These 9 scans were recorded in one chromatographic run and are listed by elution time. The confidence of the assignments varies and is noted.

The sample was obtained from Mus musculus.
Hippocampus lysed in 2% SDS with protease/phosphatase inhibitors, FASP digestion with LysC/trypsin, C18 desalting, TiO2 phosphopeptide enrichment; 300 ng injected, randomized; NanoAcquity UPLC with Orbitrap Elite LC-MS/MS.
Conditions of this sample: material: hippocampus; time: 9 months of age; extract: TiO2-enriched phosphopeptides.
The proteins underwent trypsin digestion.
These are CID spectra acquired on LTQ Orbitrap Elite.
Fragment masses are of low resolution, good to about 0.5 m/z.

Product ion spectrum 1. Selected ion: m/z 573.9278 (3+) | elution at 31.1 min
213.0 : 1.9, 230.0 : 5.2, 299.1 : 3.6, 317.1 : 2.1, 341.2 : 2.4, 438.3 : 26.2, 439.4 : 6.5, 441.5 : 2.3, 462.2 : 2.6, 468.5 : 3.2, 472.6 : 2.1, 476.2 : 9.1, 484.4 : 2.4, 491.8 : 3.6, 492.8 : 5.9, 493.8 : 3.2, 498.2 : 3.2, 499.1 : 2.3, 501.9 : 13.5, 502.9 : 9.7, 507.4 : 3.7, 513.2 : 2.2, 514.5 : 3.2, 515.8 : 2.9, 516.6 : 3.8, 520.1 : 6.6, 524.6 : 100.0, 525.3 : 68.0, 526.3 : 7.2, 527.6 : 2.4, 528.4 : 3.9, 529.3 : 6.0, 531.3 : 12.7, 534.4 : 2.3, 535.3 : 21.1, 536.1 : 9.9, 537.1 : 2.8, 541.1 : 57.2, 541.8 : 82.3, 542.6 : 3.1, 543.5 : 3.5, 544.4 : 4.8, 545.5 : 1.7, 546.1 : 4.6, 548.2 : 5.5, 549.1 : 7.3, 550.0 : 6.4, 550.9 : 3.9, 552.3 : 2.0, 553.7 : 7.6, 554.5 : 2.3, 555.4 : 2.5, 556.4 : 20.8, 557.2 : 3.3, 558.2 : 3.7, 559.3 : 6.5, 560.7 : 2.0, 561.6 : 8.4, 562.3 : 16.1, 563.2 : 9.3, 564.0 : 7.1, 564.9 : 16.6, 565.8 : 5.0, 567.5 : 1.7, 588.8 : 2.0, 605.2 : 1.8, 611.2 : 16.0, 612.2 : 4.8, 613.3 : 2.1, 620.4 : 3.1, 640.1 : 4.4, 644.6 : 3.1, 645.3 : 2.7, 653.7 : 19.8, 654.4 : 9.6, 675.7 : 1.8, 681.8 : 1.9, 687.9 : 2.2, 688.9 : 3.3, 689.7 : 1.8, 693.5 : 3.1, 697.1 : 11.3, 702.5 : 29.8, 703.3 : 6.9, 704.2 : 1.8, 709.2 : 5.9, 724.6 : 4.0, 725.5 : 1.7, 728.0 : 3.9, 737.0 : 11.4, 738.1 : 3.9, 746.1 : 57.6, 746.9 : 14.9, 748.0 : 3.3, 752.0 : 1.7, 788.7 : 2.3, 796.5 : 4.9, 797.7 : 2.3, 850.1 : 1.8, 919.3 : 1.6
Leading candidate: TQSPHS(+79.97)PKEESERK
Assignment confidence: moderate, 65%
Competing matches: TQSPHSPKEES(+79.97)ERK, very low, 30%
From protein: Rho GTPase-activating protein 21 (Arhgap21, Q6DFV3)
Species: Mus musculus
Assigned peaks (best match): 746.1 y12(2+), 541.1 parent-H3PO4(3+), 702.5 y11(2+), 653.7 y10(2+) or y11-H3PO4(2+), 501.9 y8(2+), 737.0 y12-H2O(2+), 697.1 y12-H3PO4(2+), 230.0 b2, 620.4 b6-H3PO4, 317.1 b3

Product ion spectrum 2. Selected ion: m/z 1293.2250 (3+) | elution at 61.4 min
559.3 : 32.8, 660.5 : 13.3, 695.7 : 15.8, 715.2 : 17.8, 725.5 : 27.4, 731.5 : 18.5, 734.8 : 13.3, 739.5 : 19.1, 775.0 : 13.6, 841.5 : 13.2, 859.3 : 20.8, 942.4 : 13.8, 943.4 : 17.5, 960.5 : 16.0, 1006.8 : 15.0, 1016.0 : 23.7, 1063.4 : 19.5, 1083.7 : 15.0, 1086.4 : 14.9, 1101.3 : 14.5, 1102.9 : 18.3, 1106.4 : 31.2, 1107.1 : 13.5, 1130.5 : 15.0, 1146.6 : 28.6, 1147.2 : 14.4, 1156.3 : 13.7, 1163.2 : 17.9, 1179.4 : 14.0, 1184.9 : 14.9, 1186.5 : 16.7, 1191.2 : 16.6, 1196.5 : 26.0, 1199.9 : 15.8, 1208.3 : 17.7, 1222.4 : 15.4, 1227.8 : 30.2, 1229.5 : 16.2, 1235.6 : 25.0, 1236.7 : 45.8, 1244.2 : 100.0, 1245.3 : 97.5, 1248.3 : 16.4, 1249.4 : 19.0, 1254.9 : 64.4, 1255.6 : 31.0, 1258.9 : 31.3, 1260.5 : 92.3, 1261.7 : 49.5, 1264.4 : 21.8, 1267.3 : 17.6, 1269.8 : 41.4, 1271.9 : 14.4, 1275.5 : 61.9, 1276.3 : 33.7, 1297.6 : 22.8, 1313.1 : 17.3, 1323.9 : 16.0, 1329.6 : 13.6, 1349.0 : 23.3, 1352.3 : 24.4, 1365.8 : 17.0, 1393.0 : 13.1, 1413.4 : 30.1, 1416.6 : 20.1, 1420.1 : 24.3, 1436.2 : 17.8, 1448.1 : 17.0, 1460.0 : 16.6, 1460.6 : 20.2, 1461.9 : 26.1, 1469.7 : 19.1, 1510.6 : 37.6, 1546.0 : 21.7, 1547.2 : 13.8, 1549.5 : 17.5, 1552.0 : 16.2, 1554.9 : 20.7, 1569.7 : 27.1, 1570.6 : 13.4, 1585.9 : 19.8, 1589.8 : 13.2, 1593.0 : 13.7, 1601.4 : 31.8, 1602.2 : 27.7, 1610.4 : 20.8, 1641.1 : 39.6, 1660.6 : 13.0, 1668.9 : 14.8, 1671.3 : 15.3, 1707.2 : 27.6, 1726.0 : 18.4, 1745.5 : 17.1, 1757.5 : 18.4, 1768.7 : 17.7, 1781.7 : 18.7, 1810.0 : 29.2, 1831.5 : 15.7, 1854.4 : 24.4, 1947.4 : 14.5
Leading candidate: SATPATDGSATPATDGSVT(+79.97)PATDGSITPATDGS(+79.97)VTPATDR
Assignment confidence: very low, 35%
Competing matches: SATPATDGSATPATDGS(+79.97)VTPATDGSITPATDGS(+79.97)VTPATDR, very low, 15%; SATPATDGSATPATDGSVT(+79.97)PATDGSITPATDGSVT(+79.97)PATDR, very low, 10%; SATPATDGSATPATDGS(+79.97)VTPATDGSITPATDGSVT(+79.97)PATDR, very low, 5%
Assigned peaks (best match): 1260.5 parent-H3PO4(3+), 1510.6 y30(2+), 559.3 y5, 1255.6 b28-H3PO4(2+), 1810.0 y37(2+), 1569.7 b18-H2O, 1546.0 y31(2+), 859.3 b10, 1726.0 y35(2+) or y17, 1768.7 b19, 1448.1 b31(2+), 1460.0 y29(2+), 1229.5 b14, 960.5 b11, 1006.8 y21-H3PO4(2+) or y20(2+), 1668.9 y16, 942.4 b11-H2O, 1570.6 b18-H2O M+1, 660.5 y6, 734.8 y14(2+)

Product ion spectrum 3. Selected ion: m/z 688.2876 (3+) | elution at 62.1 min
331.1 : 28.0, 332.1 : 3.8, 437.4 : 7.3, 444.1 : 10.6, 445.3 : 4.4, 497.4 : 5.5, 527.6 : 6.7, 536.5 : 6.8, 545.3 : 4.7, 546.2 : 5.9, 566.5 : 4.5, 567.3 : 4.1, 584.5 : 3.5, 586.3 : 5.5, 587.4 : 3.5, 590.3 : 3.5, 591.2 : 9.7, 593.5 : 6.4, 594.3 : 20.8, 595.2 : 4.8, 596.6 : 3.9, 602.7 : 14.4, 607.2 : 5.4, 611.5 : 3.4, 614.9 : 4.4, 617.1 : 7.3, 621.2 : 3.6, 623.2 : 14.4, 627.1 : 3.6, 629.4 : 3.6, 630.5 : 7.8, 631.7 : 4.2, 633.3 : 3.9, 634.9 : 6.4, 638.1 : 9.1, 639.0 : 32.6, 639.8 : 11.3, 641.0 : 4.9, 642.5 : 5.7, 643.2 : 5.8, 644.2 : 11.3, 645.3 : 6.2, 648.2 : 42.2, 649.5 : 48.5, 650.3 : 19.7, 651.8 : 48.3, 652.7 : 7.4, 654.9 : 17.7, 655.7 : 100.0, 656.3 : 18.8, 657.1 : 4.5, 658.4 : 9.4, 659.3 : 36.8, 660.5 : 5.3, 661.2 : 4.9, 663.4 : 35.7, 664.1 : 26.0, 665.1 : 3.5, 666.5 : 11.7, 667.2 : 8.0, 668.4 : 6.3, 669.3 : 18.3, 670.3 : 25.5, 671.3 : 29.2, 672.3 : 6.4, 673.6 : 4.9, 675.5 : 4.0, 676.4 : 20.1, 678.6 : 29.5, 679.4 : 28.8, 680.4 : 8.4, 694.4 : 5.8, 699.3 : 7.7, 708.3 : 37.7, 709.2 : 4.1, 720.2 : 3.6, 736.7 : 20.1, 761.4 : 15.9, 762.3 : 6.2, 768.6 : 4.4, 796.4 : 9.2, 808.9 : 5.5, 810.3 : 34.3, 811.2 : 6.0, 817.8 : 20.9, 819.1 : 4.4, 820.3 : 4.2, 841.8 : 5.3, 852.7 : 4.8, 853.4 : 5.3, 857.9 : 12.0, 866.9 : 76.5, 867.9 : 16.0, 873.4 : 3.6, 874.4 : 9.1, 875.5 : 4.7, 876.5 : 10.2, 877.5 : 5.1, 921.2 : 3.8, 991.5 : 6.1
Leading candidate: RVHS(+79.97)DS(+79.97)ETDDIGFIPSK
Assignment confidence: very high, 98%
Error: -1.7 ppm
From protein: Disks large homolog 4 (Dlg4, Q62108)
Species: Mus musculus
Assigned peaks: 655.7 parent-H3PO4(3+), 866.9 b14(2+), 651.8 b10(2+), 648.2 y6, 708.3 b11(2+), 659.3 b11-H3PO4(2+), 810.3 b13(2+), 331.1 y3, 817.8 b14-H3PO4(2+), 594.3 b9(2+), 736.7 b12(2+), 761.4 y7, 857.9 b14-H2O(2+), 444.1 y4, 876.5 y8, 591.2 y5, 762.3 y7 M+1, 991.5 y9, 877.5 y8 M+1, 545.3 b9-H3PO4(2+), 445.3 y4 M+1, 873.4 b7-H3PO4

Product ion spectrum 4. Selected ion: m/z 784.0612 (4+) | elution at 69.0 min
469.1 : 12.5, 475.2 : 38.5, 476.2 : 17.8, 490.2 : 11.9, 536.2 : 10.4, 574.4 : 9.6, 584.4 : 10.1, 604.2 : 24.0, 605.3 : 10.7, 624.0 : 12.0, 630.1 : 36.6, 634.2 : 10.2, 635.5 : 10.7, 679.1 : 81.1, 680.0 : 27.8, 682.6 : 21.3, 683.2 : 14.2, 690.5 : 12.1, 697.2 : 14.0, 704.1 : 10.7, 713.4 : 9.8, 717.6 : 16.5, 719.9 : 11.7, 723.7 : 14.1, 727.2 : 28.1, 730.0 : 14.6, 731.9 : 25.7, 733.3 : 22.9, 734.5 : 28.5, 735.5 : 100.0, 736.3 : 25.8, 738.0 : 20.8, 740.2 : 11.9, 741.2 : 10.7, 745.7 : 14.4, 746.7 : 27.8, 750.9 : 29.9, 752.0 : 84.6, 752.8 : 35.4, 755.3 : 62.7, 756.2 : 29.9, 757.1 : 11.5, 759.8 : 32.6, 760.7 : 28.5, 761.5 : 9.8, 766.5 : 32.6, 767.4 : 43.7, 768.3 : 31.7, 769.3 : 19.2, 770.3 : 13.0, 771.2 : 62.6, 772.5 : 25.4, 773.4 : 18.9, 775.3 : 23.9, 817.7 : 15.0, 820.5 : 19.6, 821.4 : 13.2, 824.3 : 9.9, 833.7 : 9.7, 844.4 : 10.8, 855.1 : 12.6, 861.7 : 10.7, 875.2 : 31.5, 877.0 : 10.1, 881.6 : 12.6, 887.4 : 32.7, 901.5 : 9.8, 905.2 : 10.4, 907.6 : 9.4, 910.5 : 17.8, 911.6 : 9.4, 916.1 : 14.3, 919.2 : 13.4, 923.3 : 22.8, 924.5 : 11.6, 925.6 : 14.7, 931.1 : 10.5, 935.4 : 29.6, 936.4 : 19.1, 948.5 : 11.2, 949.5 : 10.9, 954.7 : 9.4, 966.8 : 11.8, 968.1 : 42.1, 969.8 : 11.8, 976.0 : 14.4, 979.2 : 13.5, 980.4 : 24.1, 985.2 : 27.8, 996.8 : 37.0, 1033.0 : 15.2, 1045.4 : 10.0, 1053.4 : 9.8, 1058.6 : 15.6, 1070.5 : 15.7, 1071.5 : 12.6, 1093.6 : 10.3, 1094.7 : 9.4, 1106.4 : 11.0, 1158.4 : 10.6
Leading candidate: EGTQASEGYFS(+79.97)QSQEEEFAQSEEPC(+57.02)AK
Assignment confidence: moderate, 70%
Competing matches: EGTQASEGYFSQS(+79.97)QEEEFAQSEEPC(+57.02)AK, very low, 10%
Assigned peaks (best match): 475.2 y4, 759.8 parent-H3PO4(4+), 604.2 y5, 733.3 y6, 923.3 b9, 1070.5 b10, 1071.5 b10 M+1, 924.5 b9 M+1, 948.5 y8, 605.3 y5 M+1, 1093.6 b19(2+), 574.4 b6

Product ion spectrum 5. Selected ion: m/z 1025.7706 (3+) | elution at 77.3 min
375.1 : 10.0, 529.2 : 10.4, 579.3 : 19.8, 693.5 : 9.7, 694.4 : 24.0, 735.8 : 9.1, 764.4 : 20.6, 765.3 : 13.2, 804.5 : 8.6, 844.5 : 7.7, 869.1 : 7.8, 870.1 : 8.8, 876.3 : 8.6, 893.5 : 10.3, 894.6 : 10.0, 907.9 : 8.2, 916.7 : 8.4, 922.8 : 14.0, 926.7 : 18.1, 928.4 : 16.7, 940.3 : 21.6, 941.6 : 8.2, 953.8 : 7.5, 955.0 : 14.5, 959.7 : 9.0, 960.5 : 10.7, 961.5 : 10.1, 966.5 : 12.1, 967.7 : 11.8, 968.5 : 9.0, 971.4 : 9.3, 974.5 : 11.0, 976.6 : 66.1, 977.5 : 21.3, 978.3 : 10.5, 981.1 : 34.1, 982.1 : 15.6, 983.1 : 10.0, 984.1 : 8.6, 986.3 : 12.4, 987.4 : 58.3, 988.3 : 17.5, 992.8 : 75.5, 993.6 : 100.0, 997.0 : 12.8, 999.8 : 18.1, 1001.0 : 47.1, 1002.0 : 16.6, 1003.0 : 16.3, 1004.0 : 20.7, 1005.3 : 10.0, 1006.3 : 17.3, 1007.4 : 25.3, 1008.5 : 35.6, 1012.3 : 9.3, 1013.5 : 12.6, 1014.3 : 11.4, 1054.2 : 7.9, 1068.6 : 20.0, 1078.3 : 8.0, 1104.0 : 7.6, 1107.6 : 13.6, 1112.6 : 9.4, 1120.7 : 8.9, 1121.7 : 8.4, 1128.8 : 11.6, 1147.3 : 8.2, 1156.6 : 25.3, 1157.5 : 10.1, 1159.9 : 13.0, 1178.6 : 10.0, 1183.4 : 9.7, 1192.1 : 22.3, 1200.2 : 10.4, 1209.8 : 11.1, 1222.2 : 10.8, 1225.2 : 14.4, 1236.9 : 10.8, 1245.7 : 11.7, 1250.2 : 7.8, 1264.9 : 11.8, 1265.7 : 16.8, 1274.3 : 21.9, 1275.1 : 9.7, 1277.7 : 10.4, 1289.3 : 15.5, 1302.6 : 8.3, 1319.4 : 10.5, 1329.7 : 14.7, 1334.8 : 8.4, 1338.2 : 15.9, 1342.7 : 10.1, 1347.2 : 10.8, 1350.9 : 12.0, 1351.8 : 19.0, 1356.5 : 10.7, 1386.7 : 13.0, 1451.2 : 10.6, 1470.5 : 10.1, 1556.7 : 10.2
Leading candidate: ESLAQGPDAATADELSSLGSDS(+79.97)EANGFAER
Assignment confidence: low, 40%
Competing matches: ESLAQGPDAATADELSSLGS(+79.97)DSEANGFAER, very low, 30%; ESLAQGPDAATADELSS(+79.97)LGSDSEANGFAER, very low, 20%; ESLAQGPDAATADELS(+79.97)SLGSDSEANGFAER, very low, 5%
From protein: TBC1 domain family member 10A (Tbc1d10a, P58802)
Species: Mus musculus
Assigned peaks (best match): 993.6 parent-H3PO4(3+), 1008.5 b21(2+), 1156.6 b23(2+), 1192.1 b24(2+), 1274.3 y25(2+), 940.3 b10, 764.4 y7, 1068.6 y20(2+), 579.3 y5, 1225.2 y25-H3PO4(2+), 1107.6 b23-H3PO4(2+), 765.3 y7 M+1, 1386.7 b28(2+), 1245.7 y24(2+), 1356.5 b14, 1451.2 b29(2+), 1319.4 y12, 1277.7 b26(2+), 529.2 b5, 1200.2 b25-H3PO4(2+), 893.5 y8, 1556.7 b16, 375.1 y3, 693.5 y6, 1112.6 b12, 869.1 b9, 1104.0 y21(2+)

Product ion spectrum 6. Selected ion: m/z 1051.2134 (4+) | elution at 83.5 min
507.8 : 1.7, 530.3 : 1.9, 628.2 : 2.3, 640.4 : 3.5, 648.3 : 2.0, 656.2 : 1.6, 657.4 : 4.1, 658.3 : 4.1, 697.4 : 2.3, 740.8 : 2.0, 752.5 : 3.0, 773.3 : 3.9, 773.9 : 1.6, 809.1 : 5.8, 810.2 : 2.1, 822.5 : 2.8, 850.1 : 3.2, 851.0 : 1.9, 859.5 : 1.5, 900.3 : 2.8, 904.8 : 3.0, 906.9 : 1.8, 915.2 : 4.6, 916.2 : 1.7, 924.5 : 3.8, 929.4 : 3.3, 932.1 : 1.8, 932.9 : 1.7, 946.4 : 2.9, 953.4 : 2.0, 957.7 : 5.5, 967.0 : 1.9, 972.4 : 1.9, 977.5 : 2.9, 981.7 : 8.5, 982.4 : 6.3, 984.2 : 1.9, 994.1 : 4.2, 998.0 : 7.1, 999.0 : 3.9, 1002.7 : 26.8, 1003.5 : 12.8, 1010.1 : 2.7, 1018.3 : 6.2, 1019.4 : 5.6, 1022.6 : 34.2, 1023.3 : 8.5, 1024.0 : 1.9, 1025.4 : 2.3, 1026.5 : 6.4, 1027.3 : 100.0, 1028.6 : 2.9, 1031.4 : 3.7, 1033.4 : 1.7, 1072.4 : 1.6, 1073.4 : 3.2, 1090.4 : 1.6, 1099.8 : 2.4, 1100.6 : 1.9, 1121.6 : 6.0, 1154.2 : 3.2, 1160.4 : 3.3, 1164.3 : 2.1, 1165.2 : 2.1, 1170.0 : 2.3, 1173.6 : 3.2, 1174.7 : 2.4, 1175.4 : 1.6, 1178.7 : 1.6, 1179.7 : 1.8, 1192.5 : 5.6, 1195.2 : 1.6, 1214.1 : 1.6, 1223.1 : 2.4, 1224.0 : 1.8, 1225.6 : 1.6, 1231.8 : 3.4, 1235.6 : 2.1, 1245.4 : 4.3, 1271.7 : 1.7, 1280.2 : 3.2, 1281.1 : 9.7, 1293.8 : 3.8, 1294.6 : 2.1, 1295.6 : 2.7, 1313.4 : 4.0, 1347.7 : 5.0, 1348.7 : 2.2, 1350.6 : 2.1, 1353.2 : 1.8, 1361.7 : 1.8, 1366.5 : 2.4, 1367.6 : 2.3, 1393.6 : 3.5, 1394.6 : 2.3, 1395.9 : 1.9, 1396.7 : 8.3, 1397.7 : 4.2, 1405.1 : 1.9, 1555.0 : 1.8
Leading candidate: (-17.03)-QS(+79.97)PDHPTLGASVLHITENGPTEVDYS(+79.97)PSDIQDSSLSHK
Assignment confidence: low, 45%
Competing matches: (-17.03)-QS(+79.97)PDHPTLGASVLHITENGPTEVDYSPS(+79.97)DIQDSSLSHK, very low, 30%
Assigned peaks (best match): 1121.6 y20(2+), 658.3 y6, 1293.8 y23(2+), 640.4 y6-H2O, 1280.2 b24(2+), 1295.6 y12-H2O, 1366.5 b13, 1367.6 b13 M+1, 628.2 b5

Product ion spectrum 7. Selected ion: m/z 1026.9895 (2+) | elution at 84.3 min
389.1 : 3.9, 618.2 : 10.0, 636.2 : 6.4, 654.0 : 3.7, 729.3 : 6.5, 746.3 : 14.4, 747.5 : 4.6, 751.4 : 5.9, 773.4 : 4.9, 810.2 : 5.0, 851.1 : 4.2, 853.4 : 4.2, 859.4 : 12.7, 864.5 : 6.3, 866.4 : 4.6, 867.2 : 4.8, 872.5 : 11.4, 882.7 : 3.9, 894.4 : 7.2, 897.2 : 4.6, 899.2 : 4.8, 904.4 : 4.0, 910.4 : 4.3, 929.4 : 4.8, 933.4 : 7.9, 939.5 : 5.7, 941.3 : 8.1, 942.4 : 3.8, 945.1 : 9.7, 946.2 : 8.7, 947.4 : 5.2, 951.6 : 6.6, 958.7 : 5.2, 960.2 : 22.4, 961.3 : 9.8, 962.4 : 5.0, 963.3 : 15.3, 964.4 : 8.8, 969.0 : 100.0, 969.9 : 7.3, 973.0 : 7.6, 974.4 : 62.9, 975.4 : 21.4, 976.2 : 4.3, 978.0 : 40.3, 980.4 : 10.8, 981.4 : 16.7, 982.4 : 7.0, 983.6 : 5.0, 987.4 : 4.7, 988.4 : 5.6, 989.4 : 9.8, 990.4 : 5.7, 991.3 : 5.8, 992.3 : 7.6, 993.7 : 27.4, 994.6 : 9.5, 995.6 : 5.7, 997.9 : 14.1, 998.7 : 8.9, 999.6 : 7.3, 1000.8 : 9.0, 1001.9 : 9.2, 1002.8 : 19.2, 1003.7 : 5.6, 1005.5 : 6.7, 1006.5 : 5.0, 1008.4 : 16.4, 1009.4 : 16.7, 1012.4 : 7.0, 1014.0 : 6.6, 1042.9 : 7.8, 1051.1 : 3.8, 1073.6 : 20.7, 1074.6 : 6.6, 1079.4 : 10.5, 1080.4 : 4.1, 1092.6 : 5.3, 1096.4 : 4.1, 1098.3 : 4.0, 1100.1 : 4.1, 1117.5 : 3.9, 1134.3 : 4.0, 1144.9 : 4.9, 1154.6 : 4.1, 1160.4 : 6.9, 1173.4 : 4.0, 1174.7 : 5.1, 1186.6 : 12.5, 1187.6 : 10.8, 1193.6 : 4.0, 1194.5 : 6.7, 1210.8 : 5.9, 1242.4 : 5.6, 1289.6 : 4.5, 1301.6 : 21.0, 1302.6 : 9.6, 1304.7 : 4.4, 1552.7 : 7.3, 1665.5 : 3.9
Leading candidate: GPETS(+79.97)SLDLVDIQTQLEK
Assignment confidence: low, 40%
Competing matches: GPET(+79.97)SSLDLVDIQTQLEK, very low, 35%; GPETSS(+79.97)LDLVDIQTQLEK, very low, 20%
From protein: PEX5-related protein (Pex5l, D3YYH0)
Species: Mus musculus
Assigned peaks (best match): 974.4 y8, 978.0 parent-H3PO4(2+), 975.4 y8 M+1, 1301.6 y11, 1073.6 y9, 981.4 b10-H3PO4, 746.3 y6, 859.4 y7, 1186.6 y10, 1187.6 y10 M+1, 980.4 b9, 1079.4 b10, 618.2 y5, 989.4 y17-H2O(2+), 1302.6 y11 M+1, 982.4 b10-H3PO4 M+1, 1194.5 b11, 1074.6 y9 M+1, 729.3 y6-NH3, 751.4 y13(2+), 867.2 b8, 747.5 y6 M+1, 1080.4 b10 M+1, 1096.4 b11-H3PO4, 389.1 y3

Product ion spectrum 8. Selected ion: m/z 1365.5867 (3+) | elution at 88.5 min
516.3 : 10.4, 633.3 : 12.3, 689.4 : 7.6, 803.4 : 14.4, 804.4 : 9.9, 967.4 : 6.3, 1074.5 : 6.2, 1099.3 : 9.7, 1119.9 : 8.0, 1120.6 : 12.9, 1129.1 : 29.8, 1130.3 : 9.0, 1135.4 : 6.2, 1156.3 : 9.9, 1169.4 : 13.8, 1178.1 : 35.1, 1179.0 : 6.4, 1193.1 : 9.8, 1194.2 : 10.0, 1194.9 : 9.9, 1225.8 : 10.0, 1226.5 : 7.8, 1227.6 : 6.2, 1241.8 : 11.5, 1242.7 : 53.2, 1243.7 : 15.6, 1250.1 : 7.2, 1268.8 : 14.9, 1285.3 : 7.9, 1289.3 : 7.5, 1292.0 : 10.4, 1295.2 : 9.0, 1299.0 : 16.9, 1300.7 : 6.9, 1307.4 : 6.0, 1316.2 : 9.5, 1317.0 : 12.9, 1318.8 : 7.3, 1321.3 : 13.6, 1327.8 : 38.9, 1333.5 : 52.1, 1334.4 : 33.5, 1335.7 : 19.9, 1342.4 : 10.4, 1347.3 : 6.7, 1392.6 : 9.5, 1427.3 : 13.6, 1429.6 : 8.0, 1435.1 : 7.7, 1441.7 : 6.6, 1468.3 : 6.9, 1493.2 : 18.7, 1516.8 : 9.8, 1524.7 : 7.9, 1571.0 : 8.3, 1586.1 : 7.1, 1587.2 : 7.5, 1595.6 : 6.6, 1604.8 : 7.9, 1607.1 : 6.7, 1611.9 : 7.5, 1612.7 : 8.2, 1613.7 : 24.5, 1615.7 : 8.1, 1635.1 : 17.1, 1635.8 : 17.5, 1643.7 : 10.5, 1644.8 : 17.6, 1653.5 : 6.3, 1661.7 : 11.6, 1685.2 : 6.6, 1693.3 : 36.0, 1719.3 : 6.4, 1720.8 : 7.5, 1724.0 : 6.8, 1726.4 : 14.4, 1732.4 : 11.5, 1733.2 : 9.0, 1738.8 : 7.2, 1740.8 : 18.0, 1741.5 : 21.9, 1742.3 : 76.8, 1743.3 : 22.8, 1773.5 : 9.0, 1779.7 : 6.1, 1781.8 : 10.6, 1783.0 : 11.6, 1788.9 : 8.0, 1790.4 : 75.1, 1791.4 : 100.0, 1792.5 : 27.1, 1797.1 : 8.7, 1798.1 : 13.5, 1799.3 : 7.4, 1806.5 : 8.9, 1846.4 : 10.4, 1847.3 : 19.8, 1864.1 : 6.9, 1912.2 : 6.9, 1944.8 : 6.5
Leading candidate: DSALEPVNGEVMDAALKPSLTTEDEDS(+79.97)TS(+79.97)EGLEEDLK
Assignment confidence: very low, 30%
Competing matches: DSALEPVNGEVMDAALKPS(+79.97)LTTEDEDS(+79.97)TSEGLEEDLK, very low, 10%; DSALEPVNGEVMDAALKPSLTTEDEDS(+79.97)T(+79.97)SEGLEEDLK, very low, 10%; DSALEPVNGEVMDAALKPSLTTEDEDST(+79.97)S(+79.97)EGLEEDLK, very low, 10%
Assigned peaks (best match): 1790.4 y32(2+), 1242.7 b24(2+) or b12, 1178.1 y20(2+), 1741.5 y32-H3PO4(2+) or y31(2+), 1740.8 b17, 1635.1 y29(2+), 1726.4 y14, 803.4 y7, 1427.3 y25(2+), 1120.6 b22(2+) or y19-H2O(2+), 633.3 y5, 516.3 b5, 1193.1 y21-H3PO4(2+), 1099.3 y9, 1612.7 b16, 1285.3 y23-H3PO4(2+), 1586.1 y29-H3PO4(2+), 1595.6 b16-NH3, 1307.4 b25(2+)

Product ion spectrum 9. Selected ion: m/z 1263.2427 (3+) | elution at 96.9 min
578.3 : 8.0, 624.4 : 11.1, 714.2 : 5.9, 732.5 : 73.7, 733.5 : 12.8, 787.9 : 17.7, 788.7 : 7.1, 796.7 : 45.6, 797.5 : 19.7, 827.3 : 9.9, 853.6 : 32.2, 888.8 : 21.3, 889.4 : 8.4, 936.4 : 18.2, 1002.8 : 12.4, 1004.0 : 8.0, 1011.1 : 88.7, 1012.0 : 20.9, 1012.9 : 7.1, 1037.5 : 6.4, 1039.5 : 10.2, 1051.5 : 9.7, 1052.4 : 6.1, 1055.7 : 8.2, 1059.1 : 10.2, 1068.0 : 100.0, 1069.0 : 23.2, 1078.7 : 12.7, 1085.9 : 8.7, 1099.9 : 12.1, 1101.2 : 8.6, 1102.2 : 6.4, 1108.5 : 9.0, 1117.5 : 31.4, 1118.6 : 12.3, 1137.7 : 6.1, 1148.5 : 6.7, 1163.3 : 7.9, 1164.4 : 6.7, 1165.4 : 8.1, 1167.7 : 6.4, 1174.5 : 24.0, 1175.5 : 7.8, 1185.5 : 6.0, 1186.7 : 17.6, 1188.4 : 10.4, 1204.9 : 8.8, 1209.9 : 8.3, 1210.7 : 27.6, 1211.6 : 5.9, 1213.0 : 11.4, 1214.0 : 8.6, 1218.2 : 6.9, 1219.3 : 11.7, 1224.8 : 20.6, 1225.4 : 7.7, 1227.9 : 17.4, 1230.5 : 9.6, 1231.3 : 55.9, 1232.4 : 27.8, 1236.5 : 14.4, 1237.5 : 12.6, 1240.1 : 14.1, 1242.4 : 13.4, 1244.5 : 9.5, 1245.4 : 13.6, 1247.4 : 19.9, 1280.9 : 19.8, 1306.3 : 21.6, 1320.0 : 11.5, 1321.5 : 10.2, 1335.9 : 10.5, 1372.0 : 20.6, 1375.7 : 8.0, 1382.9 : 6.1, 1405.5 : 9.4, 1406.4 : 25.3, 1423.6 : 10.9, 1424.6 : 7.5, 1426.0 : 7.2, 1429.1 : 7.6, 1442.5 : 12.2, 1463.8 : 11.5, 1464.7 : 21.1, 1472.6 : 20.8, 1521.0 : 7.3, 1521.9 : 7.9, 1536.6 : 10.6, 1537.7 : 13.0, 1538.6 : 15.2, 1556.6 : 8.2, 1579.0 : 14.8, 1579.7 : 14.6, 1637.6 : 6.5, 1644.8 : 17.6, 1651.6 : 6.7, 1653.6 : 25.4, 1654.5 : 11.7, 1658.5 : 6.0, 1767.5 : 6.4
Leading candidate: ELEQMDVS(+79.97)SEVNIVNPFALEPTTLDNEDSDTKK
Assignment confidence: low, 55%
Competing matches: ELEQMDVSS(+79.97)EVNIVNPFALEPTTLDNEDSDTKK, low, 40%
From protein: Excitatory amino acid transporter 3 (Slc1a1, P51906)
Species: Mus musculus
Assigned peaks (best match): 1068.0 y19(2+), 1011.1 y18(2+), 732.5 y13(2+), 1231.3 y22(2+), 796.7 y14(2+), 853.6 y15(2+), 1117.5 y20(2+), 1653.6 b14, 1174.5 y21(2+), 888.8 y16(2+), 1472.6 y26(2+) or y27-H3PO4(2+), 1280.9 y23(2+), 936.4 y8, 1644.8 y29(2+), 1654.5 b14 M+1, 1320.0 b24-H3PO4(2+), 1463.8 y13, 1213.0 b22-H3PO4(2+), 1423.6 b12-H2O or y26-H3PO4(2+), 1536.6 b13-H2O, 827.3 b7-H2O or b14(2+), 1051.5 y9, 1556.6 b28-H3PO4(2+), 578.3 y5, 1521.9 y27(2+), 1052.4 y9 M+1